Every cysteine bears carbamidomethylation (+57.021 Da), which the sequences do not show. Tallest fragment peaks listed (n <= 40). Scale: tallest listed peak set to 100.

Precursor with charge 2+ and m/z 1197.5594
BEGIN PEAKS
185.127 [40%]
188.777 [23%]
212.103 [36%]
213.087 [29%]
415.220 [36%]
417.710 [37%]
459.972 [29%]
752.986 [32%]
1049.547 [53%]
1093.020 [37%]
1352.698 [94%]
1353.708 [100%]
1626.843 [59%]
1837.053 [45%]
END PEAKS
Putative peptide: ANPDPNCCLGVFGLSLYTTER[+10.0083] (60%)
Measured neutral mass: 2393.104 Da
Annotation: 185.13 = y1 | 415.22 = y3 | 1049.55 = y9 | 1352.70 = y12 | 1353.71 = y12 M+1

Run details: Organism(s): Homo sapiens. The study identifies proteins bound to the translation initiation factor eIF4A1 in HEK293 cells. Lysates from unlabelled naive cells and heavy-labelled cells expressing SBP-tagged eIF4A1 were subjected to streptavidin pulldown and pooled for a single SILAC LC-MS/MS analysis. The sample: strain: HEK293; material: cells; extract: streptavidin pulldown; silac mix: light naive cells vs heavy SBP-tagged eIF4A1-expressing cells. Digestion protease: trypsin. Instrument: Q Exactive.